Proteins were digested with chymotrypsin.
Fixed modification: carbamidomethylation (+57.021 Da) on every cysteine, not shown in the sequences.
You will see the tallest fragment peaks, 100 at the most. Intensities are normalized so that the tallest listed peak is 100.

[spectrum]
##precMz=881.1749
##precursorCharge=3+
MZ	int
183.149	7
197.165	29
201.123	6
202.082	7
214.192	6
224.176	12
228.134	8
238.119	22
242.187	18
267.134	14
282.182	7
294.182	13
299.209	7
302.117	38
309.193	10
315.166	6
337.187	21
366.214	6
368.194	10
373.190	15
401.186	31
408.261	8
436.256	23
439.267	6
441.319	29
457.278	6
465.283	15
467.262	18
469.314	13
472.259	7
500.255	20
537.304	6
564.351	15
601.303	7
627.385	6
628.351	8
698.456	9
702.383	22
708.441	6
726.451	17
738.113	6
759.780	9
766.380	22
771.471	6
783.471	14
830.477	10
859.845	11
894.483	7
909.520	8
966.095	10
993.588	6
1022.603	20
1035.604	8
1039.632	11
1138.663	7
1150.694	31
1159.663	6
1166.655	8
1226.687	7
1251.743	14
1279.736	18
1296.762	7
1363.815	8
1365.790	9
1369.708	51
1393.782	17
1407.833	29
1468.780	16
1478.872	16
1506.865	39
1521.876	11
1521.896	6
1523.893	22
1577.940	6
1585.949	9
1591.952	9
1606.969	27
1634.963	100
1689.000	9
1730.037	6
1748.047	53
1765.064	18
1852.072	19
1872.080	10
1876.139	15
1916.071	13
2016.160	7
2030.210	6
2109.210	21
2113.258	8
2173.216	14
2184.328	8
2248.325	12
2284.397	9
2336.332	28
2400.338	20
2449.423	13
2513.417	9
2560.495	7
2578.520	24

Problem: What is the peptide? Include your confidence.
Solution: KIGGIGTVPVGRVETGIIKPGM[Oxidation]VVTF
Confidence in the match: high
Other contenders: n/a

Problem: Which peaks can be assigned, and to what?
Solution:
a2	214.192
b2-H2O	224.176
internal IGG	228.134
b2	242.187
y2	267.134
b3-NH3	282.182
b3	299.209
internal PGM[Oxidation]	302.117
internal PGM[Oxidation]V	401.186
a5	441.319
b5	469.314
internal PGM[Oxidation]VV	500.255
internal PGM[Oxidation]VVT	601.303
b7	627.385
a8	698.456
y7-CH4SO	702.383
b8-H2O	708.441
b8	726.451
y7	766.380
y8-CH4SO	830.477
precursor-CH4SO 3+	859.845
y8	894.483
b23 2+	1138.663
y11-H2O	1159.663
b14	1363.815
b16	1521.876
a17	1606.969
b17	1634.963
b18-H2O	1730.037
b18	1748.047
y18-CH4SO	1852.072
b19	1876.139
y18	1916.071
b21	2030.210
y21-CH4SO	2109.210
b22-CH4SO	2113.258
y21	2173.216
y24-CH4SO	2336.332
y24	2400.338
y25-CH4SO	2449.423
y25	2513.417

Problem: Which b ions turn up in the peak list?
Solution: b2, b3, b5, b7, b8, b14, b16, b17, b18, b19, b21 and b23.

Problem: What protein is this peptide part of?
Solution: Elongation factor 1-alpha (eef-1A.1, P53013), residues 255 to 280.